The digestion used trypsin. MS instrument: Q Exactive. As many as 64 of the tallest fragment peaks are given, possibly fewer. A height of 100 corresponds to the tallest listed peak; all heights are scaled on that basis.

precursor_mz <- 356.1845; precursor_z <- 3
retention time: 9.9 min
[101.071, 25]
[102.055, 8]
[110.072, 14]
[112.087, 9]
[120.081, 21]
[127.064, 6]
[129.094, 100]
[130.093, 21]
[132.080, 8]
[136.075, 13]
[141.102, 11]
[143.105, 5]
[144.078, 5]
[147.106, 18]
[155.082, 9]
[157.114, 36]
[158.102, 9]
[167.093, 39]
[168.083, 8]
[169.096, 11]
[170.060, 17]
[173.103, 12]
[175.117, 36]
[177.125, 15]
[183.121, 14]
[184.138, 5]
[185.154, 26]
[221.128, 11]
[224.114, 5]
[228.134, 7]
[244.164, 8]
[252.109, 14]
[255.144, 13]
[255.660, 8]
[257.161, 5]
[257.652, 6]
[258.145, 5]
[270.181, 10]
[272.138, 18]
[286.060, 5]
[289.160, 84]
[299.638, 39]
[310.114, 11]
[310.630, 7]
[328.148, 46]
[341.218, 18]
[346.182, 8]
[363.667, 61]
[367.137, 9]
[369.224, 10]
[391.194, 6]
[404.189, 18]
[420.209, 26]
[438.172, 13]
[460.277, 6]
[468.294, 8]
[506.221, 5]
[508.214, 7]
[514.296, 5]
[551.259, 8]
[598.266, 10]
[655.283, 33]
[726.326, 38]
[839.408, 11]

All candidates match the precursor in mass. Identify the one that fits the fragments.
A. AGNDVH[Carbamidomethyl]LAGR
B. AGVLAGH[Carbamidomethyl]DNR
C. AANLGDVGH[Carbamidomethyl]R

Choice B (AGVLAGH[Carbamidomethyl]DNR). Count of matched b and y ions: 1 for A, 13 for B and 1 for C.

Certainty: very likely
Peaks accounted for: 101.071: a2, 110.072: imm(H), 112.087: imm(R-NH3), 175.117: y1, 224.114: internal-GH[Carbamidomethyl]-CO, 228.134: b3, 252.109: internal-GH[Carbamidomethyl], 270.181: internal-GVL, 272.138: y2-NH3, 289.160: y2, 299.638: y4++, 310.114: internal-H[Carbamidomethyl]D, 328.148: y5++, 341.218: b4, 363.667: y6++, 367.137: internal-GH[Carbamidomethyl]D, 404.189: y3, 420.209: y7++, 438.172: internal-AGH[Carbamidomethyl]D, 598.266: y4, 655.283: y5, 726.326: y6, 839.408: y7